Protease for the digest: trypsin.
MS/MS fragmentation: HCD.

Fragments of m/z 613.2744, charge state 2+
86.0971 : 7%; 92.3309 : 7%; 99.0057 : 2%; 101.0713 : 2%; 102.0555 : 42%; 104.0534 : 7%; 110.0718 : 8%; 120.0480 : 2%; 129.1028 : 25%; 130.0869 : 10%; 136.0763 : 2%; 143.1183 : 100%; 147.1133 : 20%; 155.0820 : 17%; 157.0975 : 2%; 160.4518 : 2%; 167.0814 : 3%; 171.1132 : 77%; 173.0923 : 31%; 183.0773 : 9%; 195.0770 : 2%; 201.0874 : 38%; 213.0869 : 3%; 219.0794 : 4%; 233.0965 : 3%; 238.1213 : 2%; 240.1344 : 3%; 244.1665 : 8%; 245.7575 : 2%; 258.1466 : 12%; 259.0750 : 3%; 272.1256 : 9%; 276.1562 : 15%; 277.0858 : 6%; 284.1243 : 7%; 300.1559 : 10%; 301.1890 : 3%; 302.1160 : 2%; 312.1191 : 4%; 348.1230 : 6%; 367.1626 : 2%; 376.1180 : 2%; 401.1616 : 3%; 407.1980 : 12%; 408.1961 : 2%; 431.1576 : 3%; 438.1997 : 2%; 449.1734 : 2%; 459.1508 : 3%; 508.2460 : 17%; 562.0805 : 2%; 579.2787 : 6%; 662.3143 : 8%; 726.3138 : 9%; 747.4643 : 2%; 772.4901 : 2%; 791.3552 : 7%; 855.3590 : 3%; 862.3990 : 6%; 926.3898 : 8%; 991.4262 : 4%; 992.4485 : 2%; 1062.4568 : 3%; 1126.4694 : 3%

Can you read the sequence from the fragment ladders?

The precursor appears at m/z 613.2744 with charge 2+; its neutral mass is 1224.534 Da.

The y ions, taken from the C-terminus, build up from water plus a proton (19.018):
y1 147.1133: +128.0955 = K
y2 276.1562: +129.0429 = E
y3 407.1980: +131.0418 = M
y4 508.2460: +101.0480 = T
y5 579.2787: +71.0327 = A
y6 726.3138: +147.0351 = M(+15.99)
y7 855.3590: +129.0452 = E
y8 926.3898: +71.0308 = A
y10 1126.4694: +200.0796 = a gap (could be A + E, or C + P, in either order)
Mass difference, last y ion to MH+: 99.07 = V

b series | from N-terminus | start H+ (1.007):
b2 171.1132: +170.1059 = a gap (could be A + V, or G + L/I, in either order)
b3 300.1559: +129.0427 = E

Given the precursor mass, the b ion at 171.1132 and the y ion at 1126.4694 break bonds that are 71.03 apart: A

VAEAEM[+15.9949]ATMEK is the matched peptide, and its calculated mass is 1224.537 Da.

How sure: confident
Annotated peaks: imm. E at 102.0555, imm. M at 104.0534, y1-H2O at 129.1028, y1-NH3 at 130.0869, a2 at 143.1183, y1 at 147.1133, int(AT-H2O) at 155.0820, b2 at 171.1132, int(AT) at 173.0923, int(AE-H2O) at 183.0773, int(AE) at 201.0874, int(M[+15.9949]A) at 219.0794, int(TM) at 233.0965, y2-H2O at 258.1466, int(EM[+15.9949]-H2O) at 259.0750, int(AEA) at 272.1256, y2 at 276.1562, int(EM[+15.9949]) at 277.0858, b3 at 300.1559, int(AEM[+15.9949]) at 348.1230, y3 at 407.1980, int(EM[+15.9949]AT) at 449.1734, y4 at 508.2460, y5 at 579.2787, y6-CH4SO at 662.3143, y6 at 726.3138, y7 at 855.3590, y8-CH4SO at 862.3990, y8 at 926.3898, y10 at 1126.4694